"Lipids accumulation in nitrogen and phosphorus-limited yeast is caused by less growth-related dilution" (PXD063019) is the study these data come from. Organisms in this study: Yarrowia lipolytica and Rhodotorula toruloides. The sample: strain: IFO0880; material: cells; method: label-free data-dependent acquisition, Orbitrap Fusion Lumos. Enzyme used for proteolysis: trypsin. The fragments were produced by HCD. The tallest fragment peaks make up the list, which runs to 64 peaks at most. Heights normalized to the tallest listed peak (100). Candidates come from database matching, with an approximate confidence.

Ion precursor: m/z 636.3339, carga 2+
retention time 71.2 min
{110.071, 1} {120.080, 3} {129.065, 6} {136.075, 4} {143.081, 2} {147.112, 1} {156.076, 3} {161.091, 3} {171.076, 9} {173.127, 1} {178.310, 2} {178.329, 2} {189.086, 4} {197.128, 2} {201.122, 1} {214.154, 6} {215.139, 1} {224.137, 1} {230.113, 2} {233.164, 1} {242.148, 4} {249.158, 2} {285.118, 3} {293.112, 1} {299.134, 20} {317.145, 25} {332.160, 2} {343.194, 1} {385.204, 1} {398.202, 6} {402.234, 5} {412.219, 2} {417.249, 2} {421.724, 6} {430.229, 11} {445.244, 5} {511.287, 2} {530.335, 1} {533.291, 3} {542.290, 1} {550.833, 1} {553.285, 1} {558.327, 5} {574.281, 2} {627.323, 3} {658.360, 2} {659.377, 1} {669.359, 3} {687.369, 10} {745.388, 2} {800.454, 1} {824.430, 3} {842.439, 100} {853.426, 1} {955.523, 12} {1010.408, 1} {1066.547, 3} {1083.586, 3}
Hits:
* STQIPSFILEH (99%)
Modifications: none
Molecular formula: C58H90N14O18
Calculated mass: 1270.6558 Da
Share of listed intensity explained: 86%
Backbone bonds with an ion: 9 of 10
Precursor neutral mass: 1270.653 Da
Cleavage: one end was not made by the enzyme
Order not fixed by the main ion series: S1-T2
Marked peaks:
842.439,y7
317.145,b3
299.134,b3-H2O
955.523,y8
430.229,b4
687.369,internal-PSFILE
171.076,b2-H2O
421.724,y7++
214.154,internal-QI-CO
398.202,y3
445.244,internal-IPSF
402.234,a4
558.327,internal-PSFIL
189.086,b2
242.148,internal-QI
824.430,y7-H2O
1066.547,y9-NH3
533.291,y9-H2O++
285.118,y2
156.076,y1
120.080,Imm-F
627.323,precursor-H2O++
1083.586,y9
161.091,a2
511.287,y4
412.219,b4-H2O
230.113,internal-TQ
332.160,internal-PSF
658.360,y5
745.388,y6
343.194,internal-TQI
110.071,Imm-H
542.290,y9++